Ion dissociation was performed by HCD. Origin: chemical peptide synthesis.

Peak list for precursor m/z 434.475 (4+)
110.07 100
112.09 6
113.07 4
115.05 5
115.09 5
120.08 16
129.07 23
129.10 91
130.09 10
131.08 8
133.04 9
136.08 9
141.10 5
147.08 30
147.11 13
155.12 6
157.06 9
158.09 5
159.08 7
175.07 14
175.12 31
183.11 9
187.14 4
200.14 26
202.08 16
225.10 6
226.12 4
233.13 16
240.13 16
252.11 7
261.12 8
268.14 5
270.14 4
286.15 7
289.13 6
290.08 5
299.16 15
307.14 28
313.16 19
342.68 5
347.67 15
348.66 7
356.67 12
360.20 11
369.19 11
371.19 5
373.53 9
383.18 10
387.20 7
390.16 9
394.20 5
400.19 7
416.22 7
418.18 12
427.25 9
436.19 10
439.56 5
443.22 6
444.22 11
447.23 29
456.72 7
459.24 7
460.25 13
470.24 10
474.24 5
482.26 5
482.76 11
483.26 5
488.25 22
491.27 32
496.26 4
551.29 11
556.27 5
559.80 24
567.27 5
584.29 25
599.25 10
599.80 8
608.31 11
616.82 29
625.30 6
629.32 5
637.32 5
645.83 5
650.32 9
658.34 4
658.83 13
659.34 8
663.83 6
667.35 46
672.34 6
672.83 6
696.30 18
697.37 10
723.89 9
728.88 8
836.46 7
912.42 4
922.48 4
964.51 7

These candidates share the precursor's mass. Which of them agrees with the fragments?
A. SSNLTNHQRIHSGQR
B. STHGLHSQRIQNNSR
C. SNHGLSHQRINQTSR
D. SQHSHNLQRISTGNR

SSNLTNHQRIHSGQR (A). The b and y ions that match come to 15 for A, 1 for B, 2 for C and 3 for D.

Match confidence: near certain
Explained peaks:
110.07: immonium H
112.09: immonium R-NH3
147.08: a(2)
157.06: b(2)-H2O
158.09: y(1)-NH3
175.07: b(2)
175.12: y(1)
202.08: SN internal
225.10: HS internal
233.13: y(6)+++
252.11: NH internal
261.12: a(3)
286.15: y(2)-NH3
360.20: y(3)
373.53: y(9)+++
427.25: y(7)++
443.22: NLTN internal
447.23: y(4)
459.24: b(12)+++
482.26: y(8)-H2O++
482.76: y(8)-NH3++
491.27: y(8)++
551.29: y(9)-NH3++
559.80: y(9)++
567.27: y(5)-NH3
584.29: y(5)
608.31: y(10)-NH3++
616.82: y(10)++
658.34: y(11)-H2O++
658.83: y(11)-NH3++
667.35: y(11)++
697.37: y(6)
723.89: y(12)++
836.46: y(7)-NH3
964.51: y(8)-NH3